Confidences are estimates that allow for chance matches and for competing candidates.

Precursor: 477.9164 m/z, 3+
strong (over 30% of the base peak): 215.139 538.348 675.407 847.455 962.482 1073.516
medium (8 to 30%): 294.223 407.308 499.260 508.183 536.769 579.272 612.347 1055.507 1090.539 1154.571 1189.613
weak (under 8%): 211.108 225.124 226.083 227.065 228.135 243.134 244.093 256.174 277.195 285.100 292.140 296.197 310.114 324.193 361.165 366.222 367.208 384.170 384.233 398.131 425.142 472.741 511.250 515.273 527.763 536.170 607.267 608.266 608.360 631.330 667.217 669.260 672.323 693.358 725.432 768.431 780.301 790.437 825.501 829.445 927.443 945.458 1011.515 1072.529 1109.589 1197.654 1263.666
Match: EIVQDGDHMIIR(+6.02) (0.99)
Modifications: a heavy SILAC label on R12 | Calculated monoisotopic mass: 1430.7283 Da | Cleavages seen: 9 of 11 | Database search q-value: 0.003 | Organism: Homo sapiens
Marked peaks:
  215.139 a2
  225.124 b2-H2O
  228.135 internal VQ
  243.134 b2
  244.093 internal QD
  277.195 y2-NH3
  294.223 y2
  310.114 internal GDH
  324.193 b3-H2O
  407.308 y3
  425.142 internal DGDH
  472.741 y8-H2O++
  536.769 y9-H2O++
  538.348 y4
  675.407 y5
  790.437 y6
  829.445 y7-H2O
  847.455 y7
  945.458 y8-NH3
  962.482 y8
  1072.529 y9-H2O
  1073.516 y9-NH3
  1090.539 y9
  1189.613 y10

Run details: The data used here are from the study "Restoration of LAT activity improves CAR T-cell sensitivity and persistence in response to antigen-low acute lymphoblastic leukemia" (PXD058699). The origin of the sample is Homo sapiens. Digestion was done with trypsin. Spectra were acquired on Q Exactive HF-X. Fragments with a clear isotope pattern were recalculated as singly charged ions.